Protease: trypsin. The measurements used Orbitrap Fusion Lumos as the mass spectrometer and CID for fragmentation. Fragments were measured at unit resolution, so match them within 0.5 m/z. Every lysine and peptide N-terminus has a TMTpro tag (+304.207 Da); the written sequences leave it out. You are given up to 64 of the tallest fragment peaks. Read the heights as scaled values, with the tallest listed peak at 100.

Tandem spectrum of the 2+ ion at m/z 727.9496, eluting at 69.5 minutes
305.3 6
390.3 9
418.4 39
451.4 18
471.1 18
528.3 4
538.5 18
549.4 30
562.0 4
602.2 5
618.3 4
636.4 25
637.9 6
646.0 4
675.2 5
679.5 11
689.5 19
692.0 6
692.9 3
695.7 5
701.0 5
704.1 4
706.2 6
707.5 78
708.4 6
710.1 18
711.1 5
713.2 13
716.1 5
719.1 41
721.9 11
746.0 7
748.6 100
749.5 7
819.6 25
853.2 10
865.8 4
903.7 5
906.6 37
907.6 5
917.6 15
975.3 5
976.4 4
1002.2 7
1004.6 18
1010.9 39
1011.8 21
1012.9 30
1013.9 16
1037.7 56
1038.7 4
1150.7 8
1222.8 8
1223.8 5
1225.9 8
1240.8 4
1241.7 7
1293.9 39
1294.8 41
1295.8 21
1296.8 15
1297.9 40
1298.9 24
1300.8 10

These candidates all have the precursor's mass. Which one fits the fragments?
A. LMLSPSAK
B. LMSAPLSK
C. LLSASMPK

(B)
b and y ions matched to peaks: 8 for A, 12 for B and 8 for C.

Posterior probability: 99%
Matched peaks:
mz,ion
390.3,a1
418.4,b1
451.4,y1
538.5,y2
549.4,b2
618.3,b3-H2O
636.4,b3
679.5,a4
689.5,b4-H2O
707.5,b4
708.4,b4 13C
719.1,prec-H2O^2+
748.6,y4
749.5,y4 13C
819.6,y5
906.6,y6
907.6,y6 13C
917.6,b6
1004.6,b7
1037.7,y7
1038.7,y7 13C